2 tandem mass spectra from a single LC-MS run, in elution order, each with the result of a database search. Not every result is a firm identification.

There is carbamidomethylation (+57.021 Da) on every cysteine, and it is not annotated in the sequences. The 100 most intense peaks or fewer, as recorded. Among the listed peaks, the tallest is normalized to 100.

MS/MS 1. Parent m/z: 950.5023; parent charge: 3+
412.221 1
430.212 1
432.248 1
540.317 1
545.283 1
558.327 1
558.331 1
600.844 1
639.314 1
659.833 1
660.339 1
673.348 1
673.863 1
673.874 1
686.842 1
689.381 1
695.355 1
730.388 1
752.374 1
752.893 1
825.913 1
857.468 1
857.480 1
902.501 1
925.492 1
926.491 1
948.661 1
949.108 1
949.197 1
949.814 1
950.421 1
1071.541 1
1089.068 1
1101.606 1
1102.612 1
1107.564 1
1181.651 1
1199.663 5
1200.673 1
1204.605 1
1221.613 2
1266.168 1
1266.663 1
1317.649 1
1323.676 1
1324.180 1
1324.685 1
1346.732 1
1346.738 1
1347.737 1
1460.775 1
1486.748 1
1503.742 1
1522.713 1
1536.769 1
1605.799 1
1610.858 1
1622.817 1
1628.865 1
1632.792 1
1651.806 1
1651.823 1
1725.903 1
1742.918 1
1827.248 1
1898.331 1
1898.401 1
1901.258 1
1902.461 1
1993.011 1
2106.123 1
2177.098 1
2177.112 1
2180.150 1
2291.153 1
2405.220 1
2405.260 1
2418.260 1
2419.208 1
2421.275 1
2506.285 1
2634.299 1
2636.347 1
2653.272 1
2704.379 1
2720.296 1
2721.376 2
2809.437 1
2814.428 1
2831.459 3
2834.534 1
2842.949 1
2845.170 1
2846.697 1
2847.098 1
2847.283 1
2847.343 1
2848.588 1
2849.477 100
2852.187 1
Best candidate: KSQTIDALSYNPANFPTVNVEKIDGK - 0.60
Fragment ions:
2849.477: p
1199.663: y11
1221.613: b11
2721.376: y25
1628.865: y15
1503.742: b14
1460.775: y13
1347.737: y12 isotope
1346.738: y12
825.913: b15++
752.374: b14++
1200.673: y11 isotope
673.348: b6
1742.918: y16
1993.011: y18
2177.112: y20
857.468: b8
1266.663: b23++ isotope
673.874: y12++
1089.068: y20++
695.355: b13++
1632.792: b15-H2O
902.501: y8
2506.285: y23
1323.676: b24++
1107.564: b10
1324.685: b24++ 2nd isotope
1324.180: b24++ isotope
659.833: b12++
558.327: b5
545.283: b10-H2O++
2405.220: y22
686.842: b13-NH3++
1181.651: y11-H2O
1266.168: b23++
660.339: b12++ isotope
1610.858: y15-H2O
432.248: y4
540.317: b5-H2O
689.381: y6

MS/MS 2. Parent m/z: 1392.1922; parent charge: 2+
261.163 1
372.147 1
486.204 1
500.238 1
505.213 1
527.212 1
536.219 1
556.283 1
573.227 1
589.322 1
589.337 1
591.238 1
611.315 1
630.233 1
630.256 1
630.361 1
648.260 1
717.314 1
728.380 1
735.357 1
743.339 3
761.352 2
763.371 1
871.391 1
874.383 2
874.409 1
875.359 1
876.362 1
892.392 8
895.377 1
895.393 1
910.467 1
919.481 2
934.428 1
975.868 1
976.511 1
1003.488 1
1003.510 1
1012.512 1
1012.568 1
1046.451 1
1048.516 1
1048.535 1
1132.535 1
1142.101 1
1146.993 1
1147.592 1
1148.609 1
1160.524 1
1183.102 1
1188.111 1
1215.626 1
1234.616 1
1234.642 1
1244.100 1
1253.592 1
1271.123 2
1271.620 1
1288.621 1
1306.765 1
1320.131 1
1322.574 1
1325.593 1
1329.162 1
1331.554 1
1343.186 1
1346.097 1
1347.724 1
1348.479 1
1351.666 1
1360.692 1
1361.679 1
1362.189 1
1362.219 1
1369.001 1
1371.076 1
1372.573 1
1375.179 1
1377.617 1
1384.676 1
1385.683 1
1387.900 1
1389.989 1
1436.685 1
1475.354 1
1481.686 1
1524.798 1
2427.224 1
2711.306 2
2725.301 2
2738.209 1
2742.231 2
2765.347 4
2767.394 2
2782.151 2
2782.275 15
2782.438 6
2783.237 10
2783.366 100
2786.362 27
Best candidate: EINM[+15.9949]SGIMPGNYIISVETQTQTVNK - 0.90
PTMs: oxidation on M4; Formula: C118H195N31O42S2; Theoretical neutral mass: 2782.3517 Da; Order taken from the database: E1-I2, M4-S5, P9-G10, Y12-I13, T18-T20, Q21-K25
Fragment ions:
2783.366: p
892.392: b8
743.339: b7-H2O
874.383: b8-H2O
919.481: y8
761.352: b7
1271.123: y23++
875.359: b8-NH3
486.204: b4-H2O
2427.224: y22
1048.535: y9
573.227: b5-H2O
876.362: b8-NH3 isotope
1234.642: y11
1347.724: y12
591.238: b5
648.260: b6
1147.592: y10
1271.620: y23++ isotope
1003.510: y18-NH3++
589.337: y5
630.256: b6-H2O
1160.524: b11
1046.451: b10

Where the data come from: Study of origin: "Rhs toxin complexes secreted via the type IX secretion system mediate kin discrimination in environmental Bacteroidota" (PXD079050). Organism of origin: Chryseobacterium nematophagum. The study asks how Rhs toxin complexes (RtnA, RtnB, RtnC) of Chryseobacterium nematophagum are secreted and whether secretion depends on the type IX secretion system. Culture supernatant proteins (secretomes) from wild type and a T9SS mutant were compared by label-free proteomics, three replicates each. The proteins were cleaved with trypsin. The experiment used timsTOF HT as its mass spectrometer.